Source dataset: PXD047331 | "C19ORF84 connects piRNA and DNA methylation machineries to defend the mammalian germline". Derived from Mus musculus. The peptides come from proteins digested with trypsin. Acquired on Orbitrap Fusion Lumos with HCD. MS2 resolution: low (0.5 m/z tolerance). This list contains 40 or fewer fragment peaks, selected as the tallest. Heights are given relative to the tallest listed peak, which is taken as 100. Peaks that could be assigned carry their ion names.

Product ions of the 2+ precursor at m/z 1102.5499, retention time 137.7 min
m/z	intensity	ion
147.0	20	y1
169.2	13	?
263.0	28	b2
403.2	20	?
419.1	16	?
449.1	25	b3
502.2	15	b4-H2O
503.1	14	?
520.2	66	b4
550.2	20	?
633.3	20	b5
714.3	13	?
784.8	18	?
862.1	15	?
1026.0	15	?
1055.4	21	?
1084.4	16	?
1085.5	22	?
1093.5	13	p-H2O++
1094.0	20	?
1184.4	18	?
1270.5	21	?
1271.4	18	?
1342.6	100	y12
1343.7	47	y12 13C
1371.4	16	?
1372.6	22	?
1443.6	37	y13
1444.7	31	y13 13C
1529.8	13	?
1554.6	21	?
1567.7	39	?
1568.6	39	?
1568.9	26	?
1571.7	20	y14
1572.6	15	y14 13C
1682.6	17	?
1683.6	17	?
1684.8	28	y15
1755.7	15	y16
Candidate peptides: {"DM[Oxidation]WALQTPTELEGNITQIK": "highly likely"}
Modified residues: oxidation on M2
Mass error: +1.0 ppm
Matched intensity: 49%
Cleavages seen: 7 of 18
Measured neutral mass: 2203.085 Da
Order taken from the database: D1-M2, P8-I18